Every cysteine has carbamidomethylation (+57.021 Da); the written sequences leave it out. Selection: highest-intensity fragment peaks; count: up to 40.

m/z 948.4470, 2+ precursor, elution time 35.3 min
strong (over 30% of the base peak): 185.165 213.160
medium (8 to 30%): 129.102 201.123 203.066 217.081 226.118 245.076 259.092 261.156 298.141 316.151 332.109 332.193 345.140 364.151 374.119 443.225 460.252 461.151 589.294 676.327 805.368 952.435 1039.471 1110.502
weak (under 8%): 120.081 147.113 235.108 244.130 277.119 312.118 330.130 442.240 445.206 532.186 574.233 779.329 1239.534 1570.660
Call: LVLSDEEASFESEQANK (confident, 99%)
Modified residues: none; Elemental formula: C80H126N20O33; Theoretical neutral mass: 1894.8796 Da; Precursor mass error: -0.1 ppm; Explained intensity: 94%; Neutral mass: 1894.879 Da; Order not shown by the fragments: L1-V2, S4-E7
Fragment assignments: 120.08 imm(F); 129.10 y1-H2O; 147.11 y1; 185.17 a2; 201.12 int. LS; 203.07 int. SD; 213.16 b2; 217.08 int. ES; 235.11 int. SF; 244.13 y2-NH3; 245.08 int. DE; 259.09 int. EE; 261.16 y2; 277.12 int. FE; 298.14 int. LSD-H2O; 312.12 int. EEA-H2O; 316.15 int. LSD; 330.13 int. EEA; 332.11 int. SDE; 332.19 y3; 345.14 int. SEQ; 364.15 int. SFE; 374.12 int. DEE; 442.24 y4-H2O; 443.23 y4-NH3; 460.25 y4; 461.15 int. SDEE; 589.29 y5; 676.33 y6; 805.37 y7; 952.44 y8; 1039.47 y9; 1110.50 y10; 1570.66 y14

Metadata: Sample conditions: run type: standard. How were the ions fragmented? By HCD. The peptides are synthetic standards.